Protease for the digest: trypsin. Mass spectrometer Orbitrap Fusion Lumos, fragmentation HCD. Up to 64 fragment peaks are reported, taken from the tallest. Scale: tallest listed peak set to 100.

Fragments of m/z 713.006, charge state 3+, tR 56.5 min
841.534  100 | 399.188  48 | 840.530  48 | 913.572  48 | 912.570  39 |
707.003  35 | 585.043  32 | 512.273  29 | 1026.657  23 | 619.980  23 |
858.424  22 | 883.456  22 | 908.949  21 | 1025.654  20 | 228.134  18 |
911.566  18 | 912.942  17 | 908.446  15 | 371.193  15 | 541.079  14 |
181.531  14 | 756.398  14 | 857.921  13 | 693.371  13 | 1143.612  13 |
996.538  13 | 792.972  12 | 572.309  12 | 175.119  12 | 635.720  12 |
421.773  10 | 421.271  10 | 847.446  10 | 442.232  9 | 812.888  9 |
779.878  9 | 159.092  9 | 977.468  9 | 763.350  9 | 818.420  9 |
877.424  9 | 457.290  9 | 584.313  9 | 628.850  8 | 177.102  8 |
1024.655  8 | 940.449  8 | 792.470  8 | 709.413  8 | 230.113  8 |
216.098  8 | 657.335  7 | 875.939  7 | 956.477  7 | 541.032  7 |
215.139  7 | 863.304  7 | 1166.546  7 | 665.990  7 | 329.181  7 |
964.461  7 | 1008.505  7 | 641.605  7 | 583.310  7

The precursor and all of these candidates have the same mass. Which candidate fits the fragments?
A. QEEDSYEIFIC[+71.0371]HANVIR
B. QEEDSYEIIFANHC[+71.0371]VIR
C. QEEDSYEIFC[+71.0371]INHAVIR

A fits best. Number of matched b and y ions: 12 for A, 10 for B and 10 for C.

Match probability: 90%
Assigned peaks:
707.003 precursor-H2O^3
883.456 y7
693.371 y11^2
1143.612 y9
996.538 y8
572.309 y9^2
175.119 y1
442.232 y7^2
818.420 y13^2
628.850 y10^2
940.449 y15^2
709.413 y6
230.113 a2
875.939 y14^2
863.304 b7-H2O